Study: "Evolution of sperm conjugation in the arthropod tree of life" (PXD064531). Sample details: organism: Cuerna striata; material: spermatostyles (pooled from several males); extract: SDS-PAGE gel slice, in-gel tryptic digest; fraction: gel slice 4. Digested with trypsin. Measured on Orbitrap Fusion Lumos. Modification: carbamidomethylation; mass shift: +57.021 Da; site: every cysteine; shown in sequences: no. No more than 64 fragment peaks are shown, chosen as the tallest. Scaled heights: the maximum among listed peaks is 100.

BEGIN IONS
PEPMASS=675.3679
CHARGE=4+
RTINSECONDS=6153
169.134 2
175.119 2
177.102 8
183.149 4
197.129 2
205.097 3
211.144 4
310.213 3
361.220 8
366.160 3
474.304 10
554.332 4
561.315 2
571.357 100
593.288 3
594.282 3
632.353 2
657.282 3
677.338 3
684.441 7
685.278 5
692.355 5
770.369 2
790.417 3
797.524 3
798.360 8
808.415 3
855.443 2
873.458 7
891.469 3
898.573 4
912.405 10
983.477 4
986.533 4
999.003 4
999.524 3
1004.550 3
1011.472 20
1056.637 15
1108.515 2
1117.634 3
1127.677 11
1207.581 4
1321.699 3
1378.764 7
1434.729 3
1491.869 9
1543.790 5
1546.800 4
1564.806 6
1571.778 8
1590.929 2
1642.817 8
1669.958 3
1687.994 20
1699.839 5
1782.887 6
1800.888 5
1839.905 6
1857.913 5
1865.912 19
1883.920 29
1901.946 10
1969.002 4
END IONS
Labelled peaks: 175.119 -> y1, 361.220 -> y3, 474.304 -> y4, 571.357 -> y5, 684.441 -> y6, 797.524 -> y7, 898.573 -> y8, 1056.637 -> y10, 1127.677 -> y11, 1491.869 -> y15, 1590.929 -> y16, 1687.994 -> y17, 205.097 -> b2, 685.278 -> b6, 798.360 -> b7, 912.405 -> b8, 1011.472 -> b9, 1434.729 -> b14, 1571.778 -> b15, 1642.817 -> b16, 1699.839 -> b17, 1800.888 -> b18, 1901.946 -> b19, 554.332 -> y5-NH3, 1782.887 -> b18-H2O, 1883.920 -> b19-H2O, 999.003 -> b20-H2O(2+), 177.102 -> a2, 657.282 -> a6, 770.369 -> a7, 983.477 -> a9, 1543.790 -> a15, 169.134 -> int VP-CO, 183.149 -> int IP-CO, 197.129 -> int VP, 211.144 -> int IP, 310.213 -> int PVI, 366.160 -> int PMH, 561.315 -> int PVIGGH, 593.288 -> int PMHIN, 692.355 -> int PMHINV
Assignment: GFDPMHINVPVIGGHAGTTIIPLVSR
Confidence: 0.99
Other candidates: none found
Formula: C122H196N34O33S
Monoisotopic mass: 2697.4425 Da
Precursor error: +0.0 ppm
Intensity explained: 79%
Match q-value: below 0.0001